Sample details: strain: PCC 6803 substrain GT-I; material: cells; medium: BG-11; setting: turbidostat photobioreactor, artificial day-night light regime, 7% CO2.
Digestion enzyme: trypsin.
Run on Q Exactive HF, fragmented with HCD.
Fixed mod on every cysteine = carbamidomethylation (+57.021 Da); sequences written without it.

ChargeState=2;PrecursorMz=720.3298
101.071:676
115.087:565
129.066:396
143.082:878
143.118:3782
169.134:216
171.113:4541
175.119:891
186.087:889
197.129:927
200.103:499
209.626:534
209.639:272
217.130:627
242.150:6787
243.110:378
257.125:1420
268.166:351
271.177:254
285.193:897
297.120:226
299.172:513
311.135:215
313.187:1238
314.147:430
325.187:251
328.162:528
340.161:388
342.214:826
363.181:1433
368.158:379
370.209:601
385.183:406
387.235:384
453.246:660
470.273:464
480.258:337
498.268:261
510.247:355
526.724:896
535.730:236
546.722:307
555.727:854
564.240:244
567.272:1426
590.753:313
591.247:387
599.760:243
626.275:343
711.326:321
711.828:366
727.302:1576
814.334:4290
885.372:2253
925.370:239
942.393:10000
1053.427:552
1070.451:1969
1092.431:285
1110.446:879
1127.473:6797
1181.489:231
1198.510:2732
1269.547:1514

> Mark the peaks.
{"942.393": "y9", "1127.473": "y11", "242.150": "b3", "171.113": "b2", "814.334": "y7", "143.118": "a2", "1198.510": "y12", "885.372": "y8", "1070.451": "y10", "727.302": "y6", "1269.547": "y13", "363.181": "y3", "567.272": "y5", "257.125": "int AGQ", "313.187": "b4", "285.193": "a4", "526.724": "y10-H2O++", "175.119": "y1", "186.087": "int GQ", "1110.446": "y11-NH3", "143.082": "int AA", "555.727": "y11-NH3++", "342.214": "a5", "101.071": "immonium Q", "370.209": "b5", "115.087": "int AA-CO", "1053.427": "y10-NH3", "328.162": "int AAGQ", "200.103": "int AAG", "470.273": "a6", "314.147": "int AGQG", "129.066": "int AG", "591.247": "y12-NH3++", "243.110": "int GQG", "711.828": "p-H2O++ iso1", "510.247": "y4", "626.275": "y13-H2O++", "480.258": "b6-H2O", "711.326": "p-H2O++", "590.753": "y12-H2O++", "498.268": "b6", "564.240": "y11++", "599.760": "y12++", "925.370": "y9-NH3", "535.730": "y10++", "1181.489": "y12-NH3"}

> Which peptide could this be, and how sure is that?
#1 GIAAGQGASCGFGMR (almost certain)

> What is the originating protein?
Large ribosomal subunit protein uL15 (rplO, P73303), residues 22 to 36.

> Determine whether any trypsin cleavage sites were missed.
No missed sites.

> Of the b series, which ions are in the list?
b2, b3, b4, b5 and b6.